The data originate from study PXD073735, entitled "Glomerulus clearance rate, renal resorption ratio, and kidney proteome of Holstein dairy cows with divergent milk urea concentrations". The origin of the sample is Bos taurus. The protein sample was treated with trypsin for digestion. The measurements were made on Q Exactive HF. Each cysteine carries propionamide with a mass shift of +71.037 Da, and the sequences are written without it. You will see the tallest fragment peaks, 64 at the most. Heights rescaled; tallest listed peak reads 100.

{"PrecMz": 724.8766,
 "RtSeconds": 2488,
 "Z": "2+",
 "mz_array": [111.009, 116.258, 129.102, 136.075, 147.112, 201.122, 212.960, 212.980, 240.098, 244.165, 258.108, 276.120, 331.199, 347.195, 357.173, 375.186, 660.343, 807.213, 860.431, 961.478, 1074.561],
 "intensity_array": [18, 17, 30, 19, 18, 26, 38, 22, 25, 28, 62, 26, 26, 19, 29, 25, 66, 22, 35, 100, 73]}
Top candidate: SSTVLTAEELSSPK
Match confidence: 0.99
Monoisotopic mass: 1447.7406 Da
Bond coverage: 7 of 13
Organism: Bos taurus
Measured neutral mass: 1447.739 Da
Identified fragments:
147.11,y1
244.17,y2
331.20,y3
860.43,y8
961.48,y9
1074.56,y10
276.12,b3
375.19,b4
129.10,y1-H2O
258.11,b3-H2O
357.17,b4-H2O
201.12,TV internal